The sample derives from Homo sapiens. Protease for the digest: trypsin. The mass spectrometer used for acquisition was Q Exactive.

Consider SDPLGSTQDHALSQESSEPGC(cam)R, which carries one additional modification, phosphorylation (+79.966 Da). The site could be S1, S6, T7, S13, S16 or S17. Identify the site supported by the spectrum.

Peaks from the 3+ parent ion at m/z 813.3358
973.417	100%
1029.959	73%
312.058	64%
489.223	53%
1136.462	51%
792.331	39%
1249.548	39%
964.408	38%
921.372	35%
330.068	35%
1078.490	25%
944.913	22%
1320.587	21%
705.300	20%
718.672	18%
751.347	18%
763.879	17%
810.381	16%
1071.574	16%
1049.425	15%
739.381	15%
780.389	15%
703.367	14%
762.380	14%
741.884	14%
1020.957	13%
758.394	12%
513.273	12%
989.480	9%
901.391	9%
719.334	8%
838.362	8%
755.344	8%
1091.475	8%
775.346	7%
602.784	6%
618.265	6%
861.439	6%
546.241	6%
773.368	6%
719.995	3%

Ion evidence (y18^2+ at 973.417, y19^2+ at 1029.959 and y20^2+ at 1078.490) fits S1, not S6. What is seen for y18^2+ at 973.417, y19^2+ at 1029.959 and y20^2+ at 1078.490 fits S1 and does not fit T7. It is S1, and not S13, that fits y18^2+ at 973.417, y19^2+ at 1029.959 and y10 at 1136.462. The modification lies on S1, hence S(ph)DPLGSTQDHALSQESSEPGC(cam)R.

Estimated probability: 0.98
Peaks accounted for: y18^2+ 973.42; y19^2+ 1029.96; y4 489.22; y10 1136.46; y7 792.33; y11 1249.55; y18-18^2+ 964.41; y8 921.37; y20^2+ 1078.49; y17^2+ 944.91; y12 1320.59; y6 705.30; y9 1049.43; y19-18^2+ 1020.96; y16^2+ 901.39; b11-98 1091.48; b12-98^2+ 602.78; y5 618.27; b11-98^2+ 546.24